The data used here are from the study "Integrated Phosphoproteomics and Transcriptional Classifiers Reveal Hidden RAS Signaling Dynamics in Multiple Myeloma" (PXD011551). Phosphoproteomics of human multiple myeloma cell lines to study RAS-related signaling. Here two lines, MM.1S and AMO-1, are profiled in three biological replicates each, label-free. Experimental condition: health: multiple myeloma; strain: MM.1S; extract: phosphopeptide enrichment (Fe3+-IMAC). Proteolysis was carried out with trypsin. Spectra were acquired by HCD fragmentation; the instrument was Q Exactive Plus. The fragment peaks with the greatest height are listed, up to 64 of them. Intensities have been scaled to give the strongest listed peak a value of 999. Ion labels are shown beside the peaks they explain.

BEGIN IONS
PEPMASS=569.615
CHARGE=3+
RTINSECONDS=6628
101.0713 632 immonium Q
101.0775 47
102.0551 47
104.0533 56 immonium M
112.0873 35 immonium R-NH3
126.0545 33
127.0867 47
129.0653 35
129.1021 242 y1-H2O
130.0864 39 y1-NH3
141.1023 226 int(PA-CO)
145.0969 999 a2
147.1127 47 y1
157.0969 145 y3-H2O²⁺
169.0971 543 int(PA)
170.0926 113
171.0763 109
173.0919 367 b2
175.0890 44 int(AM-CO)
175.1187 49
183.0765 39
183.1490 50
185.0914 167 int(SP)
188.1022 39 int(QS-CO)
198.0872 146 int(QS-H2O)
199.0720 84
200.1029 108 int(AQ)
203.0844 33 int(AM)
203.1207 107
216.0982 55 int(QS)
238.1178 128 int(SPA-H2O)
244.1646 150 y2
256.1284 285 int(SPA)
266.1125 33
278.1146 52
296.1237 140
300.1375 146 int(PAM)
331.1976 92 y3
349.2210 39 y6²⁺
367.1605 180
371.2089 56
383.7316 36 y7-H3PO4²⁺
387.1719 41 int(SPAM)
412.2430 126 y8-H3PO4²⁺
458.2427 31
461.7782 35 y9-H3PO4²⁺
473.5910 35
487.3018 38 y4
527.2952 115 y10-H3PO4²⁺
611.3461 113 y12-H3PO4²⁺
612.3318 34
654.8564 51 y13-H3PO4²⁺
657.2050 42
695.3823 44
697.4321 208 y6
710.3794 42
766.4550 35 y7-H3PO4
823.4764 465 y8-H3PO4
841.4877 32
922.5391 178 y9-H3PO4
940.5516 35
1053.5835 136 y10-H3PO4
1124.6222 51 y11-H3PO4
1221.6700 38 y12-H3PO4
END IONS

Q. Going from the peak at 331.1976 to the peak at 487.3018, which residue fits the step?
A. They sit 156.1042 apart, and that matches arginine (R) (residue mass 156.1011).

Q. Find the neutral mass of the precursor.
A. First m/z − 1.00728, then × 3: 1705.823 Da.

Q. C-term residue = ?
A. It is lysine (K).

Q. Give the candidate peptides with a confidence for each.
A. TAQSPAMVGS[Phospho]PIRSPK
Conf.: very strong, 99%
Also possible: none in contention

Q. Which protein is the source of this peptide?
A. Transcription initiation factor TFIID subunit 3 (TAF3, Q5VWG9), residues 288 to 303.

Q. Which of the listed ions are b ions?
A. b2.